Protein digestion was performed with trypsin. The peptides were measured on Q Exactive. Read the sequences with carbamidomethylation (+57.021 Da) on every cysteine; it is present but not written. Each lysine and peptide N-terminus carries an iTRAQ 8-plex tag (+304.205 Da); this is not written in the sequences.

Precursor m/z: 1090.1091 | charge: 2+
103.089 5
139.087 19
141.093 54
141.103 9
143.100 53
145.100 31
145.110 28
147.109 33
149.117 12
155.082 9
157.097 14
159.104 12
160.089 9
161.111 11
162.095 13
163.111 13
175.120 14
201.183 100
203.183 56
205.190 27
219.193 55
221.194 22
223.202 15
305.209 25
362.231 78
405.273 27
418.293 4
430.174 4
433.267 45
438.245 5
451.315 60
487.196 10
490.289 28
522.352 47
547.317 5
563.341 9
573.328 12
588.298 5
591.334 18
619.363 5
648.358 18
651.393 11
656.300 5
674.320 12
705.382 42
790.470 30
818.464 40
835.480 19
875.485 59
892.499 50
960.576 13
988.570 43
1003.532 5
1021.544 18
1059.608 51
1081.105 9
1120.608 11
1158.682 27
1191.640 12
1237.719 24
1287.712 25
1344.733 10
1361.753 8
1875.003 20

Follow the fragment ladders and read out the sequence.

Neutral precursor mass: 2178.204 Da, from m/z 1090.1091 at charge 2+.

y ladder, starting at 19.018 for water plus a proton, read from the C-terminus:
y1 451.315: +432.297 = K(+304.21)
y2 522.352: +71.037 = A
y3 651.393: +129.041 = E
y5 835.480: +184.087 = a gap consistent with P + S
y6 892.499: +57.019 = G
y7 1021.544: +129.045 = E
y8 1120.608: +99.064 = V
y9 1191.640: +71.032 = A
y11 1361.753: +170.113 = a gap consistent with A + V, or G + L/I
Taking the last y ion from MH+ leaves 817.46 = an unresolved gap

b series (read from the N-terminus; start 1.007, a proton):
b1 362.231: +361.224 = G with the terminal +304.21
b2 433.267: +71.036 = A
b3 490.289: +57.022 = G
b4 591.334: +101.045 = T
b5 648.358: +57.024 = G
b6 705.382: +57.024 = G
b7 818.464: +113.082 = L/I
b8 875.485: +57.021 = G
b9 988.570: +113.085 = L/I
b10 1059.608: +71.038 = A
b11 1158.682: +99.074 = V
b12 1287.712: +129.030 = E
b13 1344.733: +57.021 = G

What the steps support is GAGTGGLGLAVEG<gap 184.087>EAK; they leave the rest open. Any L could be I.

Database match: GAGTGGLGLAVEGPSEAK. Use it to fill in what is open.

184.087 = PS (calculated 184.085)
Its calculated mass is 2178.211 Da, and the precursor gives 2178.204.

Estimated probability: 0.99
Explained peaks: {"b1": 362.231, "y1": 451.315, "b8": 875.485, "b10": 1059.608, "y6": 892.499, "y2": 522.352, "b2": 433.267, "b9": 988.570, "b6": 705.382, "b7": 818.464, "a7": 790.470, "b3": 490.289, "b11": 1158.682, "a2": 405.273, "b12": 1287.712, "intact tag": 305.209, "y5": 835.480, "b5": 648.358, "y7": 1021.544, "b4": 591.334, "a9": 960.576, "y9": 1191.640, "b4-H2O": 573.328, "y3": 651.393, "y8": 1120.608, "b13": 1344.733, "int(GP)": 155.082, "p-H2O^2": 1081.105, "a4": 563.341, "y11": 1361.753, "y7-H2O": 1003.532}